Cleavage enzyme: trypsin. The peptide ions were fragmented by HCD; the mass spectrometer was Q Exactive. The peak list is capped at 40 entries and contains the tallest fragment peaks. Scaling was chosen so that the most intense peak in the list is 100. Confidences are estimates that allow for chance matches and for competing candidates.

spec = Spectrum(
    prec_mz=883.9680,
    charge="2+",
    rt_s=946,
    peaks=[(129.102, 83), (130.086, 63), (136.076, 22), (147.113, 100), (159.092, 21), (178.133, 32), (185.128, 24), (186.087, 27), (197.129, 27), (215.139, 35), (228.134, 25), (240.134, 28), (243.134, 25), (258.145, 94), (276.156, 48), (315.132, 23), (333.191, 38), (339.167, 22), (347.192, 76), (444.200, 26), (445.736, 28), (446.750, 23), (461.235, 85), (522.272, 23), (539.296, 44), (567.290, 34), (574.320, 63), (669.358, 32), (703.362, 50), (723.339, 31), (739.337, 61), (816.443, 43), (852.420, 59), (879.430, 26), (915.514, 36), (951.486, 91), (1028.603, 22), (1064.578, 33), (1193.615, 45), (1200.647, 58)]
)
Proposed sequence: LTTNHGDIVIELNAEK (0.99)
Calculated mass: 1765.9210 Da
Explained intensity: 80%
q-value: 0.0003
Peaks accounted for: y1-H2O = 129.10, y1-NH3 = 130.09, y1 = 147.11, internal-NA = 186.09, b2-H2O = 197.13, b2 = 215.14, internal-LN = 228.13, internal-IE = 243.13, y2-H2O = 258.15, y2 = 276.16, internal-NAE = 315.13, y3 = 347.19, y4 = 461.24, a5 = 539.30, b5 = 567.29, y5 = 574.32, y12²⁺ = 669.36, y6 = 703.36, b7 = 739.34, y7 = 816.44, b8 = 852.42, y8 = 915.51, b9 = 951.49, y9 = 1028.60, b10 = 1064.58, b11 = 1193.62, y11 = 1200.65